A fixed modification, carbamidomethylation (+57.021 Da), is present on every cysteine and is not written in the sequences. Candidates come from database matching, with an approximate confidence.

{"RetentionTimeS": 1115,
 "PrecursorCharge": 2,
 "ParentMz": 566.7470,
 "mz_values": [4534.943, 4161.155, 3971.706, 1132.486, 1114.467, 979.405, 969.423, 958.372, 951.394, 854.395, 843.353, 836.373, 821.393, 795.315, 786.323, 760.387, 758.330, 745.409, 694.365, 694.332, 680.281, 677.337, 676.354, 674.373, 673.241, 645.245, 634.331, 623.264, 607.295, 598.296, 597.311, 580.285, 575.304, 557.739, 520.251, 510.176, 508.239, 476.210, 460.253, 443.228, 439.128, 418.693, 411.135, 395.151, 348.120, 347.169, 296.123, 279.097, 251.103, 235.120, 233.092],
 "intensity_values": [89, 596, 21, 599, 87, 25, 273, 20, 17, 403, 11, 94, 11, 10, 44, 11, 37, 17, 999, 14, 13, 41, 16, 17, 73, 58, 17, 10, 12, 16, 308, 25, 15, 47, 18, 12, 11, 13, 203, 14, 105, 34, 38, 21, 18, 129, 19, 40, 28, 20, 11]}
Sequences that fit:
#1 YDCPHLGDR, 99%
Modified residues: only the fixed ones; Error: +2.4 ppm; Share of listed intensity explained: 76%; Bonds covered: 8 of 8; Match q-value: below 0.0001; Order not shown by the fragments: none
Peak assignments:
235.120	int PH
251.103	a2
279.097	b2
347.169	y3
395.151	int CPH
411.135	a3
418.693	y7-H2O++
439.128	b3
443.228	y4-NH3
460.253	y4
476.210	y8-H2O++
510.176	int DCPH
520.251	int PHLGD
557.739	precursor-H2O++
580.285	y5-NH3
597.311	y5
645.245	a5
673.241	b5
676.354	y6-H2O
677.337	y6-NH3
694.365	y6
758.330	a6
786.323	b6
843.353	b7
854.395	y7
958.372	b8
969.423	y8
1132.486	precursor

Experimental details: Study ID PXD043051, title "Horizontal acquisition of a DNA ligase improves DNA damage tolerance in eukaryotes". The sample derives from Adineta vaga. The sample: material: whole animal soluble protein extract. Proteins were subjected to digestion with trypsin. The experiment used timsTOF Pro as its mass spectrometer.